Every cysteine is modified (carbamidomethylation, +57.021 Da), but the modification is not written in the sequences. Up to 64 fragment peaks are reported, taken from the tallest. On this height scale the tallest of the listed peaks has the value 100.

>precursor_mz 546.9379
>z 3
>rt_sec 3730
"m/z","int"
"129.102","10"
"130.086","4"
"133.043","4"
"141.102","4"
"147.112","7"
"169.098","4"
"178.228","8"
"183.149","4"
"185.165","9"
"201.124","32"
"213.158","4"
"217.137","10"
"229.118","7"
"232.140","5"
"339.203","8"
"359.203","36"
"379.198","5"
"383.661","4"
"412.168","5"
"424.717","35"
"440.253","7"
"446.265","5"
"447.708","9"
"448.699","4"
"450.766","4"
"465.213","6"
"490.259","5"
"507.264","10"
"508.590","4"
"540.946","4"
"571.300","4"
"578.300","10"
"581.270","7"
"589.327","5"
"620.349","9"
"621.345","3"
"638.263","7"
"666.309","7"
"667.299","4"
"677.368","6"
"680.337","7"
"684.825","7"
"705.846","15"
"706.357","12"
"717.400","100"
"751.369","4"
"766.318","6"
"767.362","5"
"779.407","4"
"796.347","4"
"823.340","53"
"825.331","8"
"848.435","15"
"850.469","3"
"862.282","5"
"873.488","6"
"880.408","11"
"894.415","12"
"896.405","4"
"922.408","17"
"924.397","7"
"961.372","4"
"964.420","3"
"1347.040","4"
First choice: unknown
Neutral mass: 1637.792 Da

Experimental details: Protease used: trypsin. Fragmentation was carried out by HCD, with Orbitrap Fusion Lumos as the instrument.